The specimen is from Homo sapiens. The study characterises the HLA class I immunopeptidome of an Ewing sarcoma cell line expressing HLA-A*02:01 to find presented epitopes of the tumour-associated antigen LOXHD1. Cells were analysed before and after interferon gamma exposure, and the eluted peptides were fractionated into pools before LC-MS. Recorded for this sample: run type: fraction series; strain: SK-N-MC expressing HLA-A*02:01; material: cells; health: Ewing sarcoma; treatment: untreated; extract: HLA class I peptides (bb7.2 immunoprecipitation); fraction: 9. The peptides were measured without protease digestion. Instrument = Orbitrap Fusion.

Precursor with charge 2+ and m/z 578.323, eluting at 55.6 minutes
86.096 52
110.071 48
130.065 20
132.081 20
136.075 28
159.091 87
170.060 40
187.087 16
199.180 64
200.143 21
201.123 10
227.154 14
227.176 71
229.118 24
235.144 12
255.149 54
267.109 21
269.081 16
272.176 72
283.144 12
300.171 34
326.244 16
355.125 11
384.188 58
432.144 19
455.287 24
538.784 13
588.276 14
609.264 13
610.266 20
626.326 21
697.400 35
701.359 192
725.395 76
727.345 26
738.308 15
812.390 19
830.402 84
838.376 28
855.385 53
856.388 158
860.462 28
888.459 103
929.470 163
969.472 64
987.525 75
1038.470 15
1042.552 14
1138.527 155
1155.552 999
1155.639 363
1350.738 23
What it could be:
1) LLVEPSRNDL | good, 90%
Mods: none; Molecular formula: C50H86N14O17; Theoretical neutral mass: 1154.6295 Da; Explained intensity: 30%; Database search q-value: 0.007; Source protein: Origin recognition complex subunit 1 (ORC1, Q13415); Protein's organism: Homo sapiens
Fragment matches:
  86.096 imm(L/I)
  199.180 a2
  227.176 b2
  229.118 y2-H2O
  326.244 b3
  455.287 b4
  701.359 y6
  812.390 y7-H2O
  830.402 y7
  929.470 y8
  1042.552 y9
  1155.639 parent